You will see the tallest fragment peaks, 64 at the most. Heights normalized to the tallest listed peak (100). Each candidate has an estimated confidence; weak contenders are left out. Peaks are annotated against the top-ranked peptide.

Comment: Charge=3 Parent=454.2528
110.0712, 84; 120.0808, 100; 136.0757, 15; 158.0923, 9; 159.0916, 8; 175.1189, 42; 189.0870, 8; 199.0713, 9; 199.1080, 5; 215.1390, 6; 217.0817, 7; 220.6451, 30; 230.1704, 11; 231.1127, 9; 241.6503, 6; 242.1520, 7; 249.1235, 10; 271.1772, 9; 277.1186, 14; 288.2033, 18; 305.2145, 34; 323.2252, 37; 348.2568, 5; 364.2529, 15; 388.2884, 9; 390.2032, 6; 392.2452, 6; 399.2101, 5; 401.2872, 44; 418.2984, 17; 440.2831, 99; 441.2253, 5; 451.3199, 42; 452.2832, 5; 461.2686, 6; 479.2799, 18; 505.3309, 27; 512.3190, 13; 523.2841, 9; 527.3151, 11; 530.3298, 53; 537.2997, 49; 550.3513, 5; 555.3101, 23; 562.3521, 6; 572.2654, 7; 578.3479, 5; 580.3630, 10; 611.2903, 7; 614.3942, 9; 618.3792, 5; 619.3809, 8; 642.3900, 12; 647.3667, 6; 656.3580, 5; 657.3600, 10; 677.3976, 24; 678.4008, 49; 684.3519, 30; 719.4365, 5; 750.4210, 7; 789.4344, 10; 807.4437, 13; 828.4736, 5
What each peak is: Imm-F (120.0808), Imm-Y (136.0757), y1-NH3 (158.0923), y1 (175.1189), internal SE-CO (189.0870), internal SE-H2O (199.0713), internal SE (217.0817), internal EF-CO (249.1235), y2-NH3 (271.1772), internal EF (277.1186), y2 (288.2033), whole tag (305.2145), internal FEL (390.2032), y3 (401.2872), a1 (440.2831), y4-H2O (512.3190), a2 (527.3151), y4 (530.3298), b2-H2O (537.2997), b2 (555.3101), a3 (656.3580), y5 (677.3976), b3 (684.3519)
Top hit: [TMTpro]-YSEFELLR
Confidence: very strong, 99%
Explained intensity: 53%
Bonds covered: 6 of 7
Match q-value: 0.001
Measured neutral mass: 1359.737 Da

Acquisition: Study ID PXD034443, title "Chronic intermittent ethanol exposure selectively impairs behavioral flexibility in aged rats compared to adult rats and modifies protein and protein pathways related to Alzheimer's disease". Species of origin: Rattus norvegicus. The sample: material: hippocampus; time: young adult (8 weeks old at start); tmt mix: ethanol gavage and water gavage rats; fraction: 2. The peptides come from proteins digested with trypsin. Instrument = Q Exactive HF.